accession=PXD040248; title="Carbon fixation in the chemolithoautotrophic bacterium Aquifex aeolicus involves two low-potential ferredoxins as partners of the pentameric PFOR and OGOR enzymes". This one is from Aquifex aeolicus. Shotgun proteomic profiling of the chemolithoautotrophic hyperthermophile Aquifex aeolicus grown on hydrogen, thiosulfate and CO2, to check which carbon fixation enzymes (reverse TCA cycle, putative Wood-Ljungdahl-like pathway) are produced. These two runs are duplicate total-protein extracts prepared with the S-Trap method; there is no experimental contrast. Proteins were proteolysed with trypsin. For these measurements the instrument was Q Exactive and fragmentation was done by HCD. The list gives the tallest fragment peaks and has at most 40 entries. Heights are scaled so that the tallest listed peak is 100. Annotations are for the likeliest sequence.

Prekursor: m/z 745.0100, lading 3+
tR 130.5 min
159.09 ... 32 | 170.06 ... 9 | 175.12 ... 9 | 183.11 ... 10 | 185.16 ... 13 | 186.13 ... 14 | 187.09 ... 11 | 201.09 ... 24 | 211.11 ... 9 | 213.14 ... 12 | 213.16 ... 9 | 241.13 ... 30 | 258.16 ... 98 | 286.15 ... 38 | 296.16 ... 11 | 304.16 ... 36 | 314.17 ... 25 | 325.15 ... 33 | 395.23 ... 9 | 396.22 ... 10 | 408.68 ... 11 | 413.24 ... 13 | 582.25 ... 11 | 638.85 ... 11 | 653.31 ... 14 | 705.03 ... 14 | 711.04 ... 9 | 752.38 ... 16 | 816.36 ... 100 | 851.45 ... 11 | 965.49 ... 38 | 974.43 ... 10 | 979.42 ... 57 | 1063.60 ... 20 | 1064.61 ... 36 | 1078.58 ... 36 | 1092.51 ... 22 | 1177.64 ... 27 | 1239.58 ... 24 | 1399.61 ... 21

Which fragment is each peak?
816.36 y6, 258.16 a2, 979.42 y7, 286.15 b2, 304.16 y2, 159.09 imm(W), 1239.58 y9, 1092.51 y8, 1399.61 y10, 185.16 VL-CO internal, 582.25 y4, 408.68 y6^2, 974.43 y15^2, 213.16 VL internal, 175.12 y1

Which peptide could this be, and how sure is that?
WVLGTNYC[+57.0215]FIYPHYDER
Confidence: 99%
Looks chimeric with: EAIVINVVYDIDK (2+), giving 201.09 b2, 314.17 b3, 413.24 b4, 653.31 y5, 752.38 y6, 851.45 y7, 965.49 y8, 1078.58 y9, 1177.64 y10